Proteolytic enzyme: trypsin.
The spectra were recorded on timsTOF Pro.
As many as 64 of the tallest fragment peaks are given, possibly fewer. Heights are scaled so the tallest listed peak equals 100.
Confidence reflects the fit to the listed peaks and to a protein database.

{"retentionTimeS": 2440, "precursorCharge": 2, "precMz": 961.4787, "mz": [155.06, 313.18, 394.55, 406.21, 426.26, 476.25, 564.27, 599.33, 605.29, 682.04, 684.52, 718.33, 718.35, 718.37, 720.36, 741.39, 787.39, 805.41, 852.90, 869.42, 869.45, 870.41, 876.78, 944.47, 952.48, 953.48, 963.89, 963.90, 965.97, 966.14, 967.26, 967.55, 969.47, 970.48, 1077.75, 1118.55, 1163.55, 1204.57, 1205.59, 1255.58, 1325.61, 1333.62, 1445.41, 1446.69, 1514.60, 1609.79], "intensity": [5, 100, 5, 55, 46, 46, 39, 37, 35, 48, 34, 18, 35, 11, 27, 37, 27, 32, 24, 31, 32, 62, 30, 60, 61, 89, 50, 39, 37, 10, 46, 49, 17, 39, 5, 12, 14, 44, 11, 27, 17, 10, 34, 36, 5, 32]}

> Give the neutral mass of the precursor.
A neutral mass of 1920.943 Da follows from (m/z − 1.00728) × 2.

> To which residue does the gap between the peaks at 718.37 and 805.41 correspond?
Gap: 87.04 | Match: serine (S) | Residue mass: 87.03

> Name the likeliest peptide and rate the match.
LAQYIESFTQGSIEAHK
Match confidence: confident, 99%
Competing matches: none close

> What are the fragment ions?
- 741.39: y7
- 869.45: y8 +Q
- 970.48: y9 +T
- 1204.57: y11 +SF
- 1333.62: y12 +E
- 1446.69: y13 +I
- 1609.79: y14 +Y
- 869.42: y15++ +Q
- 313.18: b3 +LAQ
- 476.25: b4 +Y
- 718.37: b6 +IE
- 805.41: b7 +S
- 952.48: b8 +F
- 1325.61: b12
- 953.48: y9-NH3
- 787.39: b7-H2O
- 1163.55: b10-H2O

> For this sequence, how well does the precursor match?
Theoretical m/z 961.4863; mass error -8.0 ppm.

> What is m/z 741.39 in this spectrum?
Peak m/z 741.39 -> y7: the last 7 residues (GSIEAHK), charge 1+.

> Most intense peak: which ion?
The m/z 313.18 peak is b3, meaning the first 3 residues (LAQ), charge 1+.